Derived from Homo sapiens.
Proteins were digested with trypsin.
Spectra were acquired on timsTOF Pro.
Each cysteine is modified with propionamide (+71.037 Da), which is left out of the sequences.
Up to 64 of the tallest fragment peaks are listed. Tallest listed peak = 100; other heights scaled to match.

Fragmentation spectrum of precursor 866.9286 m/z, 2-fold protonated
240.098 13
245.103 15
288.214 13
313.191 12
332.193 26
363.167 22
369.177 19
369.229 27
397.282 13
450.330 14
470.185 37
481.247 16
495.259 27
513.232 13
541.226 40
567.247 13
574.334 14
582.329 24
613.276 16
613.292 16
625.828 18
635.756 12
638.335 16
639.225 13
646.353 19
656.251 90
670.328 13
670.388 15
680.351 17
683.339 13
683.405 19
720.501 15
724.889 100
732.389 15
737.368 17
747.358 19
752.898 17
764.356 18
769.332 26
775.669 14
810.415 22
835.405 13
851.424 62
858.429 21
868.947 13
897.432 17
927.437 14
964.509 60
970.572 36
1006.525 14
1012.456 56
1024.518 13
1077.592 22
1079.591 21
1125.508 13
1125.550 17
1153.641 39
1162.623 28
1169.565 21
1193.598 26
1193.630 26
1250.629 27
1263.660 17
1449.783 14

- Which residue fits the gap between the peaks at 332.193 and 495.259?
  Gap of 163.066 observed, consistent with residue mass 163.063 for tyrosine (Y).

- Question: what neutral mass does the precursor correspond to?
  1731.843 Da, from (m/z − 1.00728) × 2.

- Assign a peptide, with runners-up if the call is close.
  {"(-17.03)-QTEQADLINELYQGK": 0.99}

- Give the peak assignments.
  [(332.19, "y3"), (470.19, "b4"), (495.26, "y4"), (513.23, "a5"), (541.23, "b5"), (639.23, "b6-NH3"), (656.25, "b6"), (769.33, "b7"), (851.42, "y7"), (964.51, "y8"), (1077.59, "y9"), (1125.51, "b10"), (1263.66, "y11")]

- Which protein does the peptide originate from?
  Ubiquitin carboxyl-terminal hydrolase 47 (USP47, Q96K76), residues 290 to 304.

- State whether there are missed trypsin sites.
  Count: 0.